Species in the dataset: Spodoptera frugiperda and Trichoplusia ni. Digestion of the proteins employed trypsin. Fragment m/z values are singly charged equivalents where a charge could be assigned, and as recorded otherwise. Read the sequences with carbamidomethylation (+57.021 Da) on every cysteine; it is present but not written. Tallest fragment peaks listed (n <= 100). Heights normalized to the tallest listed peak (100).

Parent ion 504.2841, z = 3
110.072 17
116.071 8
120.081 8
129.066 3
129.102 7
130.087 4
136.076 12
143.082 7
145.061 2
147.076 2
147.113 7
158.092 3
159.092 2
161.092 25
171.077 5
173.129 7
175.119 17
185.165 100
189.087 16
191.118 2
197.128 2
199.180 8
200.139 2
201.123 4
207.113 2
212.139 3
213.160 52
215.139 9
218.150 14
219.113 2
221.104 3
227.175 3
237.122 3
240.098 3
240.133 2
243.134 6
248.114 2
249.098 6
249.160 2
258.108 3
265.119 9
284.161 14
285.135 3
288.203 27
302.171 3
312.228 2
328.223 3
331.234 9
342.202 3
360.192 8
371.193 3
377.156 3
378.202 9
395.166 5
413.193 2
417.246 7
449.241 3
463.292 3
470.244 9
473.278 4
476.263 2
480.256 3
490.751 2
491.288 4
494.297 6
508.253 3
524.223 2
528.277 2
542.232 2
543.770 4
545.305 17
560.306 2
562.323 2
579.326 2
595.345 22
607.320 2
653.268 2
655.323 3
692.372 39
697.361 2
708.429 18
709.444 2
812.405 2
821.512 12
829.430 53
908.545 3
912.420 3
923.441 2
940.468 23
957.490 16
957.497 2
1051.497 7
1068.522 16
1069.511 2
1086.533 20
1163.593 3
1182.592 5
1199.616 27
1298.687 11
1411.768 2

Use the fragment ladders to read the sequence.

For the precursor at m/z 504.2841 in charge state 3+, the neutral mass is 1509.830 Da.

y ladder from the C-terminus, baseline water + proton = 19.018:
y1 175.119: +156.101 = R
y2 288.203: +113.084 = L/I
y3 417.246: +129.043 = E
y4 545.305: +128.059 = Q
y5 692.372: +147.067 = F
y6 829.430: +137.058 = H
y7 957.490: +128.060 = Q
y8 1086.533: +129.043 = E
y9 1199.616: +113.083 = L/I
y10 1298.687: +99.071 = V
y11 1411.768: +113.081 = L/I
MH+ - last y ion: 99.07 = V

b series from the N-terminal end, starting value H+ (1.007):
b2 213.160: +212.153 = possibly L/I + V
b3 312.228: +99.068 = V

The peptide matched here is VLVLEQHFQELR; its mass is calculated as 1509.830 Da. The masses do not tell L from I, so that choice is not read from the ladders.

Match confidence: confident, 99%
Explained peaks: y1 175.119, y2 288.203, y3 417.246, y4 545.305, y5 692.372, y6 829.430, y7 957.490, y8 1086.533, y8++ 543.770, y9 1199.616, y10 1298.687, y11 1411.768, b2 213.160, b3 312.228, y1-NH3 158.092, y4-NH3 528.277, y6-NH3 812.405, y7-NH3 940.468, y7-H2O++ 470.244, y8-H2O 1068.522, y8-NH3 1069.511, y9-NH3 1182.592, a2 185.165, internal LE-CO 215.139, internal EQ-H2O 240.098, internal LE 243.134, internal EQ 258.108, internal HF 285.135, internal VLE 342.202, internal LEQ 371.193, internal EQH-H2O 377.156, internal EQH 395.166, internal QHF 413.193, internal LEQH 508.253, internal EQHF 542.232, imm. H 110.072, imm. F 120.081